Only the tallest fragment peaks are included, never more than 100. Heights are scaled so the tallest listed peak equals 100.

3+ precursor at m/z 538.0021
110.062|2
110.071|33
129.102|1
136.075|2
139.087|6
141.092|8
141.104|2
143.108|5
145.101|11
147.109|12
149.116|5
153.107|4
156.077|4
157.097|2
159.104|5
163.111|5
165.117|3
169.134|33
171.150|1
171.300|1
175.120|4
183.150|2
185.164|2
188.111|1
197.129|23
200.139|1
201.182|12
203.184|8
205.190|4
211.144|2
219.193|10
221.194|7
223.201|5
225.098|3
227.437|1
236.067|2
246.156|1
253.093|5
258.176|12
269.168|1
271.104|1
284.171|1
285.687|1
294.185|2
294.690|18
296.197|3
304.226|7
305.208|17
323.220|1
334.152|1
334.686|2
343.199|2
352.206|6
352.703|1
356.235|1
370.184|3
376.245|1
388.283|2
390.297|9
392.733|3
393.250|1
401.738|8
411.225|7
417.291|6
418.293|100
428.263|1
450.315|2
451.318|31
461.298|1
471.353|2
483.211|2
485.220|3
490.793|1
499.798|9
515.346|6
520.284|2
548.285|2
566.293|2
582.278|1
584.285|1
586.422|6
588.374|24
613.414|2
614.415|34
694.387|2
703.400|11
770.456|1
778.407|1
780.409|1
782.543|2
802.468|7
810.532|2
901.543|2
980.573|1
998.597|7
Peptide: (itraq8)-LPVPVVDHK(itraq8), 0.99
Calculated mass: 1610.9969 Da; Precursor mass error: -7.7 ppm; Share of listed intensity explained: 65%; Bonds covered: 8 of 8; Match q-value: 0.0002; Precursor neutral mass: 1610.984 Da
What each peak is: 110.071 [Imm-H], 169.134 [internal PV-CO], 197.129 [internal PV], 225.098 [internal DH-CO], 253.093 [internal DH], 294.690 [y2²⁺], 296.197 [internal VPV], 305.208 [whole tag], 343.199 [y3-H2O²⁺], 352.206 [y3²⁺], 390.297 [a1], 392.733 [y4-H2O²⁺], 393.250 [internal PVPV], 401.738 [y4²⁺], 418.293 [b1], 451.318 [y1], 490.793 [y6-H2O²⁺], 499.798 [y6²⁺], 515.346 [b2], 586.422 [a3], 588.374 [y2], 614.415 [b3], 703.400 [y3], 782.543 [a5], 802.468 [y4], 810.532 [b5], 901.543 [y5], 980.573 [y6-H2O], 998.597 [y6]

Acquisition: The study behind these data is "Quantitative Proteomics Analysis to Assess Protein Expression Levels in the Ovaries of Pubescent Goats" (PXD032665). Species sampled: Capra hircus. Sample details: strain: Anhui white goat; material: ovary; itraq mix: prepubertal and pubertal ovaries. Peptides were produced with trypsin as the protease. Note that the instrument was Q Exactive HF.